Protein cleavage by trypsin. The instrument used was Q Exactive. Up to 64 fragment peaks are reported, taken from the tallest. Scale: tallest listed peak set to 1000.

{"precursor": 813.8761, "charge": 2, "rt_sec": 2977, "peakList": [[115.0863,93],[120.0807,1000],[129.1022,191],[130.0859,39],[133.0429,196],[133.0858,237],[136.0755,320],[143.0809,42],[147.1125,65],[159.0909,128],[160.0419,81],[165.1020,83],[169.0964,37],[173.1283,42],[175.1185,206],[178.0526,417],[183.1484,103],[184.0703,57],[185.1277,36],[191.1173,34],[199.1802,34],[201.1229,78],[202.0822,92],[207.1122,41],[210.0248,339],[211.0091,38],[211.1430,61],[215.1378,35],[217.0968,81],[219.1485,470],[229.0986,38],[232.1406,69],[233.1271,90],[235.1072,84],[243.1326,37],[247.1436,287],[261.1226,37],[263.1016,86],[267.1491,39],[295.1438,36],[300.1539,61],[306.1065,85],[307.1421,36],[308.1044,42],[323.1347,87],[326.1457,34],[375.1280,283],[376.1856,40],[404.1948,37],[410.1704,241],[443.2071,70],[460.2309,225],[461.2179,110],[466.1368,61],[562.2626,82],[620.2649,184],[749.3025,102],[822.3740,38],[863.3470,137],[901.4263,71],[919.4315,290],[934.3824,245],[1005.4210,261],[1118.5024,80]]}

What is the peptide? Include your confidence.
VFFDIAANEC[Carbamidomethyl]PMGR
Confidence: 99%
Other contenders: none close

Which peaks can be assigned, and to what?
175.1185 y1; 232.1406 y2; 460.2309 y4; 620.2649 y5; 749.3025 y6; 863.3470 y7; 934.3824 y8; 1005.4210 y9; 1118.5024 y10; 247.1436 b2; 443.2071 y4-NH3; 219.1485 a2; 300.1539 DIA internal; 376.1856 FDI internal; 410.1704 FFD internal; 120.0807 imm. F; 133.0429 imm. C(cam)

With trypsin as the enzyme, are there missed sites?
No, none.